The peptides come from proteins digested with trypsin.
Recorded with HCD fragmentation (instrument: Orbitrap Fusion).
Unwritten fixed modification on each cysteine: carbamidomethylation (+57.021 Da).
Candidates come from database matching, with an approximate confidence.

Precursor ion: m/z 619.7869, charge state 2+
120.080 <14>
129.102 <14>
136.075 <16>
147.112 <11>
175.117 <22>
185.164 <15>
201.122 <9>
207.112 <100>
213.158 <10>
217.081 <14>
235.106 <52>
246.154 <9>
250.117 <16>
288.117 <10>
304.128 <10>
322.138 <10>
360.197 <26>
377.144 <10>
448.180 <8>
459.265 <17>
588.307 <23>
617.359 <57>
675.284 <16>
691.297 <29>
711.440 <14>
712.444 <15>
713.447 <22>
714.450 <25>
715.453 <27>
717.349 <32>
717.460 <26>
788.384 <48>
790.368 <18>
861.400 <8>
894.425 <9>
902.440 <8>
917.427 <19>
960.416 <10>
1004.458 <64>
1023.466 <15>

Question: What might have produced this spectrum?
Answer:
#1 SFSEAEEVGQR, firm, 99%

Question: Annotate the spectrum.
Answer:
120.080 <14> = imm. F
129.102 <14> = ?
136.075 <16> = ?
147.112 <11> = ?
175.117 <22> = y(1)
185.164 <15> = ?
201.122 <9> = ?
207.112 <100> = a(2)
213.158 <10> = ?
217.081 <14> = internal SE
235.106 <52> = b(2)
246.154 <9> = ?
250.117 <16> = ?
288.117 <10> = internal SEA
304.128 <10> = b(3)-H2O
322.138 <10> = b(3)
360.197 <26> = y(3)
377.144 <10> = ?
448.180 <8> = ?
459.265 <17> = y(4)
588.307 <23> = y(5)
617.359 <57> = ?
675.284 <16> = ?
691.297 <29> = ?
711.440 <14> = ?
712.444 <15> = ?
713.447 <22> = ?
714.450 <25> = ?
715.453 <27> = ?
717.349 <32> = y(6)
717.460 <26> = ?
788.384 <48> = y(7)
790.368 <18> = ?
861.400 <8> = ?
894.425 <9> = ?
902.440 <8> = ?
917.427 <19> = y(8)
960.416 <10> = ?
1004.458 <64> = y(9)
1023.466 <15> = ?

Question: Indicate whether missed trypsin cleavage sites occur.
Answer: The peptide contains none.

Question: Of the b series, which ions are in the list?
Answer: b2 and b3.

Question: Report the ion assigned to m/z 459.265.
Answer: Peak m/z 459.265 -> y(4): the last 4 residues (VGQR), charge 1+.

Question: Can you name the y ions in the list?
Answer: y1, y3, y4, y5, y6, y7, y8 and y9.